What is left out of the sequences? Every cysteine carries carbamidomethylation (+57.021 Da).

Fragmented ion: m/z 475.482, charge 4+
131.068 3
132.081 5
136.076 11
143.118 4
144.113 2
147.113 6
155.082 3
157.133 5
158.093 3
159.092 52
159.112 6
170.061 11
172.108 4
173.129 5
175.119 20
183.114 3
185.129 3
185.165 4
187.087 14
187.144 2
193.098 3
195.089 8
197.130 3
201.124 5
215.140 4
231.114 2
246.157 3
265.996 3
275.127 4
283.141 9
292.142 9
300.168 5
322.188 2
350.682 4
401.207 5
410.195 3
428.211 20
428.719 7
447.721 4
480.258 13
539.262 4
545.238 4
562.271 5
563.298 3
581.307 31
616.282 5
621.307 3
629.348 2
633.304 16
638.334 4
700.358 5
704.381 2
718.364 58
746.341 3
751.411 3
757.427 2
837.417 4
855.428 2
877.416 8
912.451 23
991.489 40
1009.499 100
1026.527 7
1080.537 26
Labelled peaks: y_1 +R at 175.12 | y_2 +F at 322.19 | y_4 +GT at 480.26 | y_5 +T at 581.31 | y_6 +H at 718.36 | y_7 +H at 855.43 | y_7²⁺ at 428.21 | y_8 +G at 912.45 | y_9 +P at 1009.50 | y_10 +A at 1080.54 | b_1 +(carb)-K at 172.11 | b_2 +Q at 300.17 | b_5 +FDA at 633.30 | b_6²⁺ +W at 410.20 | y_1-NH3 at 158.09 | y_5-H2O at 563.30 | y_6-H2O at 700.36 | y_6-H2O²⁺ at 350.68 | y_7-H2O at 837.42 | y_8-H2O²⁺ at 447.72 | y_9-H2O at 991.49 | b_2-NH3 at 283.14 | b_4-NH3 at 545.24 | a_1 at 144.11 | internal PG at 155.08 | internal GH at 195.09 | internal HH at 275.13 | internal PGH at 292.14 | Imm-W at 159.09 | y_7²⁺ iso1 at 428.72
Candidates:
  (carb)-KQFDAWAPGHHTGTFR | 85%
  K(carb)QFDAWAPGHHTGTFR | 5%
Positional isomers that this scan does not fully resolve.
Modified residues: carbamylation on the N-terminus; Chemical formula: C86H119N27O23; Share of listed intensity explained: 75%

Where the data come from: Sample source (organism): Enterobacter cloacae. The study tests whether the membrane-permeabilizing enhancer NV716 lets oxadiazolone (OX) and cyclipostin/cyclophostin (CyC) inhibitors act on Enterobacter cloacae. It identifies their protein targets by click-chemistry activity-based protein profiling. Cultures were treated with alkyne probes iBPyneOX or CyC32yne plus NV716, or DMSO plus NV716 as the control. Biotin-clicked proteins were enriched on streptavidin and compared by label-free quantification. Experimental condition: strain: ATCC 23355; material: cell lysate; extract: streptavidin enrichment of click-labelled proteins. The digesting enzyme was trypsin. Mass spectrometer used: Q Exactive Plus. The peak lists were processed by MaxQuant, which moves fragments of known charge to their 1+ m/z.